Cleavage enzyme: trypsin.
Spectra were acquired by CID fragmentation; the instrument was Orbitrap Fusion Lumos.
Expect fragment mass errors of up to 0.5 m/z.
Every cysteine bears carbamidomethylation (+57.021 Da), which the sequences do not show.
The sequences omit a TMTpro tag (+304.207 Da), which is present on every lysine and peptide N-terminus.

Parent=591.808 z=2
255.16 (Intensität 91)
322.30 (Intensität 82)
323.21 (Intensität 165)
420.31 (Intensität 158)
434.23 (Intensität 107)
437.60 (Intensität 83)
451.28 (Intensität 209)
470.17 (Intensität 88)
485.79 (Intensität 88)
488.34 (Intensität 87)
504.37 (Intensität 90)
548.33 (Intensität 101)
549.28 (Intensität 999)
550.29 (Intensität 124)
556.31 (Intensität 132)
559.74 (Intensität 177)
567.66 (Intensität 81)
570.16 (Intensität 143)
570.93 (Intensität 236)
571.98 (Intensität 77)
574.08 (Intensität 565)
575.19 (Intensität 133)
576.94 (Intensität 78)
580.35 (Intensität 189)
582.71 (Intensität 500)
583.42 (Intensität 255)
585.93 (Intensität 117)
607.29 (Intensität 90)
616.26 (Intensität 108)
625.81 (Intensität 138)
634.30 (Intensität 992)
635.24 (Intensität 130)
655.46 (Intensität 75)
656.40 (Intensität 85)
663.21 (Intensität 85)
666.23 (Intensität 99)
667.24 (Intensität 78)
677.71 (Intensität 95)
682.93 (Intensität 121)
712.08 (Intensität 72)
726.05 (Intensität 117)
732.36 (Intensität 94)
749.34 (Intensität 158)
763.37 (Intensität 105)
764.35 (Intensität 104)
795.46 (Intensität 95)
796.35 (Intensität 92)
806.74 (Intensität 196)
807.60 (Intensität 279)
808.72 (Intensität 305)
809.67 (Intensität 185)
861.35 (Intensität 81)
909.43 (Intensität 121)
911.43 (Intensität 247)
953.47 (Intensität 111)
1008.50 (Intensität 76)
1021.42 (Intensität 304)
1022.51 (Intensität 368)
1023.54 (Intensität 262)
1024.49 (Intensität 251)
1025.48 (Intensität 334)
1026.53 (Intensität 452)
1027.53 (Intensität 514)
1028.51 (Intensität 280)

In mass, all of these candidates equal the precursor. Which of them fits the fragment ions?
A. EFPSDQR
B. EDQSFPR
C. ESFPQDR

Answer: B, EDQSFPR.

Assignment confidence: secure
Explained peaks: 255.16 y2-17; 434.23 b1; 549.28 b2; 550.29 b2 13C; 582.71 precursor-18^2+; 616.26 y5-18; 634.30 y5; 635.24 y5 13C; 732.36 y6-17; 749.34 y6; 911.43 b5; 1008.50 b6